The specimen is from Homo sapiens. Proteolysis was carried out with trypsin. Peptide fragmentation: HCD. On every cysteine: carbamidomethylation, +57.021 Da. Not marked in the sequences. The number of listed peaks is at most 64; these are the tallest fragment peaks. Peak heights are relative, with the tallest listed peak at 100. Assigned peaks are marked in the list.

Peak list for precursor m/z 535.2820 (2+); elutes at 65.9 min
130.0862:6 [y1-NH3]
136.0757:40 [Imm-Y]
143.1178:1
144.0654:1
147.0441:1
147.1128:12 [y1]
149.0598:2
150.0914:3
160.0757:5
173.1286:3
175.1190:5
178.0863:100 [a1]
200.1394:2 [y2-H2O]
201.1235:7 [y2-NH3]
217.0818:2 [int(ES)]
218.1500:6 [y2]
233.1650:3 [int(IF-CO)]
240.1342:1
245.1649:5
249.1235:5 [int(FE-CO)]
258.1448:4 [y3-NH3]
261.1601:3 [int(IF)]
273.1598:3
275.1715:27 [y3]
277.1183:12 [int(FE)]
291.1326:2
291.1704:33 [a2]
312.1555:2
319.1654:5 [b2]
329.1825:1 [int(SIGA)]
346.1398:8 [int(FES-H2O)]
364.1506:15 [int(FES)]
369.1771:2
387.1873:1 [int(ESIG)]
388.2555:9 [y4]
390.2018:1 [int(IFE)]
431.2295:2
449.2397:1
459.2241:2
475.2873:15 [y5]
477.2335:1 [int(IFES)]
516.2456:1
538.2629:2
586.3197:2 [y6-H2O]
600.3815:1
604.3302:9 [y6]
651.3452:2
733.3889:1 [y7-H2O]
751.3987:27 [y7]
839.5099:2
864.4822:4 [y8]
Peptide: (+42.01)-YIFESIGAK
Confidence in the match: 99%
Modifications: acetylation on the N-terminus
Theoretical neutral mass: 1068.5492 Da
Precursor mass error: +0.3 ppm
Backbone bonds with an ion: 8 of 8
From protein: Myosin-binding protein C, cardiac-type (MYBPC3, Q14896)
Species: Homo sapiens
Order taken from the database: none